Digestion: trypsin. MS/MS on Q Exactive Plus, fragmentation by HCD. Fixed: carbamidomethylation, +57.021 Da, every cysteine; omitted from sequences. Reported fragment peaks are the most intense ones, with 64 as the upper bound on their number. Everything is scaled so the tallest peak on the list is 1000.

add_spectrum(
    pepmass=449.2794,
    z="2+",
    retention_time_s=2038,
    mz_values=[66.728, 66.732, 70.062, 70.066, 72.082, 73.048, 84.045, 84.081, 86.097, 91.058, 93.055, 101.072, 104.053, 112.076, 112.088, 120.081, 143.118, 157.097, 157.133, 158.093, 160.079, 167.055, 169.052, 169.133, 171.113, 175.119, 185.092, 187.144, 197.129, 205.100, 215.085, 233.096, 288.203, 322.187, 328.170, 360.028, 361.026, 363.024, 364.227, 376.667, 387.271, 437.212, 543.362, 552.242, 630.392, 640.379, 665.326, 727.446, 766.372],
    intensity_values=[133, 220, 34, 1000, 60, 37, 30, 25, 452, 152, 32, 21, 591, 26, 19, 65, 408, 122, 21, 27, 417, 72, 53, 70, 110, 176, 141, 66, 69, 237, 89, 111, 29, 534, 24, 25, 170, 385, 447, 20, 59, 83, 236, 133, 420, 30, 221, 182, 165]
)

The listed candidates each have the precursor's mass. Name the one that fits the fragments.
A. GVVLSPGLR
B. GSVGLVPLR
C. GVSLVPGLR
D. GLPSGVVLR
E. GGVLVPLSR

D. Matched b and y ions by option: 3 for A, 2 for B, 3 for C, 8 for D and 1 for E.

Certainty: 99%
Fragment ions: 70.066 -> immonium P, 72.082 -> immonium V, 86.097 -> immonium L/I, 112.088 -> immonium R-NH3, 143.118 -> a(2), 157.097 -> internal GV, 158.093 -> y(1)-NH3, 171.113 -> b(2), 175.119 -> y(1), 185.092 -> internal PS, 288.203 -> y(2), 364.227 -> y(7)(2+), 387.271 -> y(3), 543.362 -> y(5), 630.392 -> y(6), 727.446 -> y(7)